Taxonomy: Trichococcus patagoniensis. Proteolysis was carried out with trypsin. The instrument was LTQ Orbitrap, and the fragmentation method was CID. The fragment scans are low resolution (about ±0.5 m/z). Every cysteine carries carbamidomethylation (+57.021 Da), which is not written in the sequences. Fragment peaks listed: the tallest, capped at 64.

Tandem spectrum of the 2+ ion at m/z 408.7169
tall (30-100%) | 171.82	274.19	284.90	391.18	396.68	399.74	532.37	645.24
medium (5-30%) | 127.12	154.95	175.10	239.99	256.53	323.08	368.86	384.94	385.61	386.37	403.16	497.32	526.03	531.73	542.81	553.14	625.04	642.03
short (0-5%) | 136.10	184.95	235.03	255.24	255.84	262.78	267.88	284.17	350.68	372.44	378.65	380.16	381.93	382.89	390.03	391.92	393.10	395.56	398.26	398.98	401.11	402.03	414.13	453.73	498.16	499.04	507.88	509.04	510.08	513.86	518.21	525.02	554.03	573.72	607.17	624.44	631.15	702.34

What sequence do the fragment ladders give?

Precursor at m/z 408.7169 and 2+, hence neutral mass 815.419 Da.

The y ions, taken from the C-terminus, build up from water plus a proton (19.018):
y1 175.10: +156.08 = R
y2 274.19: +99.09 = V
y3 403.16: +128.97 = E
y4 532.37: +129.21 = E
y5 645.24: +112.87 = L/I
Interval from the last y ion to the full peptide (MH+): 171.19 = possibly G + N

For the b series, read from the N-terminus and start from a proton (1.007):
b2 171.82: +170.81 = possibly G + N
b3 284.90: +113.08 = L/I
b4 414.13: +129.23 = E
b6 642.03: +227.90 = possibly D + L/I, or E + V, or M + P, or N + N
Interval from the last b ion to the full peptide (MH+ less H2O): 156.39 = R

Combined: (170.81 Da)LEEVR. These steps give only the mass of each gap. L stands for leucine or isoleucine, which have the same mass.

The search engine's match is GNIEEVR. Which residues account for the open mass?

170.81 = GN (calculated 171.064)
Whole peptide: calculated 815.414 Da, measured 815.419.

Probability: 99%
Ions assigned:
154.95: b2-NH3
171.82: b2
175.10: y1
274.19: y2
284.90: b3
323.08: y5^2
399.74: p-H2O^2
403.16: y3
414.13: b4
525.02: b5-H2O
526.03: b5-NH3
532.37: y4
625.04: b6-NH3
642.03: b6
645.24: y5